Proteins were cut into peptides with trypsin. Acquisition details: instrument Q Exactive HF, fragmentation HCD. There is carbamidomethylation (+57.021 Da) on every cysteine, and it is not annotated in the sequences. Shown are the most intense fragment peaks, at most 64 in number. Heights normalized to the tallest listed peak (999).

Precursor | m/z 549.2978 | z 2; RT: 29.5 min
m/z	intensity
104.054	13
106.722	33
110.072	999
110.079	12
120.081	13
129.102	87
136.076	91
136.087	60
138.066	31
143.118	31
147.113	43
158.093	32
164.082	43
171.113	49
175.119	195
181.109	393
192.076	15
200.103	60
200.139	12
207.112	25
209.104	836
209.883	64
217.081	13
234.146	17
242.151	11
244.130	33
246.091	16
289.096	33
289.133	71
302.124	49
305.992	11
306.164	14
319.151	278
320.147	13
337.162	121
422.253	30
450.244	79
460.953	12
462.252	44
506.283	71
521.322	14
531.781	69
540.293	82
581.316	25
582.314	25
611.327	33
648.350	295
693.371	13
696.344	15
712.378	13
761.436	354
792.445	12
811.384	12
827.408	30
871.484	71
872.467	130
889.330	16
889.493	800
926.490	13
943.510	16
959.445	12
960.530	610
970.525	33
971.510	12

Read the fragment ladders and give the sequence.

The precursor sits at m/z 549.2978 with charge 2+, so the neutral mass is 1096.581 Da.

In the y series, reading runs from the C-terminus and begins at water plus a proton (19.018):
y1 175.119: +156.101 = R
y? 462.252: +287.133 = tentatively M + R, or T + W, order unknown
y? 648.350: +186.098 = tentatively W, or S + V, order unknown
y? 761.436: +113.086 = L/I
y? 889.493: +128.057 = Q
y? 960.530: +71.037 = A
From the final y ion to the whole peptide (MH+): 137.06 = H

Here is the b series, read from the N-terminus and starting from a proton (1.007):
b2 209.104: +208.097 = tentatively A + H, order unknown
b3 337.162: +128.058 = Q
b4 450.244: +113.082 = L/I
b? 693.371: +243.127 = tentatively D + K, or R + S, order unknown
b? 792.445: +99.074 = V
End of the b ladder to MH+ - H2O: 287.13 = tentatively M + R, or T + W, order unknown

From b 693.371, y 462.252 and the neutral mass: 57.03 = G
From b 792.445, y 175.119 and the neutral mass: 131.03 = M

Together the steps give HAQL[gap 186.098]GVMR, with each open stretch written as its mass. Mass does not tell L from I, so L stands for either.

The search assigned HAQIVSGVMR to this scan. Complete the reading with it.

186.098 Da is VS, whose residues add up to 186.100.
Peptide mass: 1096.581 Da (calculated).

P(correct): 0.99
Assignments: [(175.119, "y1"), (462.252, "y4"), (648.350, "y6"), (761.436, "y7"), (889.493, "y8"), (960.530, "y9"), (209.104, "b2"), (337.162, "b3"), (450.244, "b4"), (693.371, "b7"), (792.445, "b8"), (158.093, "y1-NH3"), (289.133, "y2-NH3"), (871.484, "y8-H2O"), (872.467, "y8-NH3"), (943.510, "y9-NH3"), (319.151, "b3-H2O"), (181.109, "a2"), (422.253, "a4"), (540.293, "p-H2O^2"), (200.103, "int(AQ)"), (242.151, "int(QI)"), (244.130, "int(VSG)"), (104.054, "immonium M"), (110.072, "immonium H")]